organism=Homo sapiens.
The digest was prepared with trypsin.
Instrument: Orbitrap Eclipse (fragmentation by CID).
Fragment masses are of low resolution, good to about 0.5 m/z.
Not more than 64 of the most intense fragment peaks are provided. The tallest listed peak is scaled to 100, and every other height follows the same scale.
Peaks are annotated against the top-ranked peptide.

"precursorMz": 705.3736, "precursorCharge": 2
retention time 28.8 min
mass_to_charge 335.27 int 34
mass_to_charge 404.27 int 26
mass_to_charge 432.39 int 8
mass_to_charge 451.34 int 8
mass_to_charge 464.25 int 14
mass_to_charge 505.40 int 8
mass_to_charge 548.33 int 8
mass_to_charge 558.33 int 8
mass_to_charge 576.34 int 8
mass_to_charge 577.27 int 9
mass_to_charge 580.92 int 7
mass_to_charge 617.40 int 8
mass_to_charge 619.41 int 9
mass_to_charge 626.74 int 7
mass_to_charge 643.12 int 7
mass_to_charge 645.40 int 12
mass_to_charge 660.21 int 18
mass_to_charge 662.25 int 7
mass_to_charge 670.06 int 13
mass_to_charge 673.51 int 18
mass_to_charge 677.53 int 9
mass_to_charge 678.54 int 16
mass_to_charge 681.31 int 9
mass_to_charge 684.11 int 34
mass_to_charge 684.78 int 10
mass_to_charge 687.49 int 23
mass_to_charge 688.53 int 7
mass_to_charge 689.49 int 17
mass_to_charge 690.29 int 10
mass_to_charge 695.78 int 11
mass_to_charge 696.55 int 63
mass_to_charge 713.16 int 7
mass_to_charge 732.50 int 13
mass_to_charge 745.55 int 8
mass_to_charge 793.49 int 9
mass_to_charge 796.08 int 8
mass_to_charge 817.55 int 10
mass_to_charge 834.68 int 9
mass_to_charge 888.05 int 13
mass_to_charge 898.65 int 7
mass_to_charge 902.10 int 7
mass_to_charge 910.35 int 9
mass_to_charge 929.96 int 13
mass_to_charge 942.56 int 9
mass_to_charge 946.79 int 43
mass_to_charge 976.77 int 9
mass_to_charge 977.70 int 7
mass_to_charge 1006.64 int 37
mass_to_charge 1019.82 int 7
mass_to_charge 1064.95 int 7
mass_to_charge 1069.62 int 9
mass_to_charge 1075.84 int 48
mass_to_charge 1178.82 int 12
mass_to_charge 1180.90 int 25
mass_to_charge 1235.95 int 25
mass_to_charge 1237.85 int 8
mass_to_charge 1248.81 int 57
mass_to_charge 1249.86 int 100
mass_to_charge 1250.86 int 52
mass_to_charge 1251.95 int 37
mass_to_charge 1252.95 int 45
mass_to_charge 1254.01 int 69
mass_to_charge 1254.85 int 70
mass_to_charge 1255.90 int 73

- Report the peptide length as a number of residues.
  Peptide length = 9 residues.

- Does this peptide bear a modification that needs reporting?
  Yes. What should be reported: a TMTpro tag on the N-terminus and carbamidomethylation on C8.

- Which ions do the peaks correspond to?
  335.27: y2
464.25: y3
834.68: y6
1006.64: y8
404.27: b1
505.40: b2
689.49: b4
817.55: b5
946.79: b6
1075.84: b7
1235.95: b8
558.33: b3-18
548.33: a3
696.55: precursor-18^2

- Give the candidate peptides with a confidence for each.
  (tmtpro)-VTALQEEC(cam)R, probability 0.99

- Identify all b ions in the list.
  b1, b2, b4, b5, b6, b7 and b8.

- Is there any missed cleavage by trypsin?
  None were missed.

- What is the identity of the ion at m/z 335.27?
  The annotation at m/z 335.27 is y2, which stands for the last 2 residues (CR), charge 1+.

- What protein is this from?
  GRIP and coiled-coil domain-containing protein 2 (GCC2, Q8IWJ2), residues 1299 to 1307.